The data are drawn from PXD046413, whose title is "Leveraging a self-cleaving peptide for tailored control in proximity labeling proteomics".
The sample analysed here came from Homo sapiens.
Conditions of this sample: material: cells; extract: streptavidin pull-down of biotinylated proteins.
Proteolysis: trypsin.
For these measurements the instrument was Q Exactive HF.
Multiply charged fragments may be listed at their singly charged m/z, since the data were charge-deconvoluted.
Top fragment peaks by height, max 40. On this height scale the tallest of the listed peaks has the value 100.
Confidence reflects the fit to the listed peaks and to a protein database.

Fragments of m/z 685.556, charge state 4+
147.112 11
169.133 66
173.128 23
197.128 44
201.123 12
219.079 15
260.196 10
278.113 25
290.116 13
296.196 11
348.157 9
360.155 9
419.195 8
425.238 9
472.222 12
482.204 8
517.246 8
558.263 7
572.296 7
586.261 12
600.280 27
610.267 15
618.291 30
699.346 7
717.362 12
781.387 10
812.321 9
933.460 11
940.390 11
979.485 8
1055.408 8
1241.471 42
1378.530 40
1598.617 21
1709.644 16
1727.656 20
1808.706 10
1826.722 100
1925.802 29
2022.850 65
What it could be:
1. SIM[+15.9949]AAAGVPVVEGYHGEDQSDQC[+119.0041]LK | 0.40
Fragment annotation:
147.112 11 y(1)
169.133 66 int(VP-28)
173.128 23 a(2)
197.128 44 int(VP)
201.123 12 b(2)
219.079 15 int(M[+15.9949]A)
260.196 10 y(2)
278.113 25 ?
290.116 13 int(M[+15.9949]AA)
296.196 11 int(VPV)
348.157 9 b(3)
360.155 9 ?
419.195 8 b(4)
425.238 9 int(PVVE)
472.222 12 b(5)-18
482.204 8 y(3)
517.246 8 ?
558.263 7 ?
572.296 7 ?
586.261 12 ?
600.280 27 b(7)-18
610.267 15 y(4)
618.291 30 b(7)
699.346 7 b(8)-18
717.362 12 b(8)
781.387 10 ?
812.321 9 y(6)
933.460 11 ?
940.390 11 y(7)
979.485 8 ?
1055.408 8 y(8)
1241.471 42 y(10)
1378.530 40 y(11)
1598.617 21 y(13)
1709.644 16 y(14)-18
1727.656 20 y(14)
1808.706 10 y(15)-18
1826.722 100 y(15)
1925.802 29 y(16)
2022.850 65 y(17)